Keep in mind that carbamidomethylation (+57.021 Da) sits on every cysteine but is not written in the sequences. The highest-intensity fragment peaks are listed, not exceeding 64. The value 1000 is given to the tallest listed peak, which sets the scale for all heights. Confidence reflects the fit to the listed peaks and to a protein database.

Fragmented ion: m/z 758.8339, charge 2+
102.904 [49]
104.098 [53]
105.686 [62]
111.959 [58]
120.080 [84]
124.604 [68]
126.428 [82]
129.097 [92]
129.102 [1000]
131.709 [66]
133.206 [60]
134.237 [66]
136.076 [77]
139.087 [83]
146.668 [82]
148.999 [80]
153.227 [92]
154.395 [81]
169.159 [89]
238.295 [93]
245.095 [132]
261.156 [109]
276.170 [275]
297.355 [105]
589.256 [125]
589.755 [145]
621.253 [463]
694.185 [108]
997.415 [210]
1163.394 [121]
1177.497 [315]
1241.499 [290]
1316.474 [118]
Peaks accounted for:
ion	m/z
y2 +NK	261.156
y8	997.415
y10 +PM[Oxidation]	1241.499
y10++	621.253
b2 +FK	276.170
y1-H2O	129.102
y10-CH4SO	1177.497
y10-CH4SO++	589.256
imm(F)	120.080
y10-CH4SO++ M+1	589.755
Proposed sequence: FKPM[Oxidation]SFEDEENK (confidence 90%)
PTMs: oxidation on M4 | Molecular formula: C66H97N15O24S | Calculated monoisotopic mass: 1515.6552 Da | Error: -1.3 ppm | Stretches of unproven order: F1-K2, P3-M4, S5-E10, N11-K12

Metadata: The specimen is from Prevotella intermedia ATCC 25611 = DSM 20706. Conditions of this sample: strain: ATCC 25611; medium: brain-heart infusion and tryptic soy broth with hemin, vitamin K and cysteine; time: 24 h growth. The protease used was trypsin. Instrument | Orbitrap Fusion Lumos.